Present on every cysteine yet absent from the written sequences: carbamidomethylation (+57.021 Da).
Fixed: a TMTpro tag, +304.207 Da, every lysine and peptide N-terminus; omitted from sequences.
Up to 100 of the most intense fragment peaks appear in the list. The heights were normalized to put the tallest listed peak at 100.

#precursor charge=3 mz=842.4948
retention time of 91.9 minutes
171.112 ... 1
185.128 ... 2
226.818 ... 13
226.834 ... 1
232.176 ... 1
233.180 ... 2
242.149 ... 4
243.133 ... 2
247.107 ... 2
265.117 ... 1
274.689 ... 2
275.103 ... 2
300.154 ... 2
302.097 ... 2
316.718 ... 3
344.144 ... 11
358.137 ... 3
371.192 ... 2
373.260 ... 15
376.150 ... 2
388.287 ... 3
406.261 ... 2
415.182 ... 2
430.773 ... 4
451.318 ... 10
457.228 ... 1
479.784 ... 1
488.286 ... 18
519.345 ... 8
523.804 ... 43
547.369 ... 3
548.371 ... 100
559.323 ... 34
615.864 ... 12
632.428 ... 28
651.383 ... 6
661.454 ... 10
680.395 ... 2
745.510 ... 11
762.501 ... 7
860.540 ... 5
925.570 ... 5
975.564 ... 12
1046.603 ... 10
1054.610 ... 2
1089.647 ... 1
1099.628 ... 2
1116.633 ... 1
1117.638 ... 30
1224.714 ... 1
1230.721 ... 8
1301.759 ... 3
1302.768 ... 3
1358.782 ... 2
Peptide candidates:
1. TLILDDAAIAGLEYTLPK (prob. 99%)
Mods: only the fixed ones
Precursor mass error: -0.9 ppm
Neutral mass: 2524.463 Da
Order taken from the database: none
Ion assignments: 171.112 -> int GL, 185.128 -> int AI, 242.149 -> int IAG, 243.133 -> int LE, 247.107 -> int YT-H2O, 265.117 -> int YT, 274.689 -> y2++, 300.154 -> int GLE, 302.097 -> int DDA, 344.144 -> int LDD, 371.192 -> int DAAI, 406.261 -> b1, 415.182 -> int LDDA, 451.318 -> y1, 457.228 -> int ILDD, 519.345 -> b2, 548.371 -> y2, 632.428 -> b3, 661.454 -> y3, 745.510 -> b4, 762.501 -> y4, 860.540 -> b5, 925.570 -> y5, 975.564 -> b6, 1046.603 -> b7, 1054.610 -> y6, 1089.647 -> a8, 1099.628 -> b8-H2O, 1117.638 -> b8, 1224.714 -> y8, 1230.721 -> b9, 1301.759 -> b10, 1302.768 -> b10 M+1, 1358.782 -> b11

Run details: The sample was digested using trypsin. Note that the instrument was Orbitrap Fusion Lumos.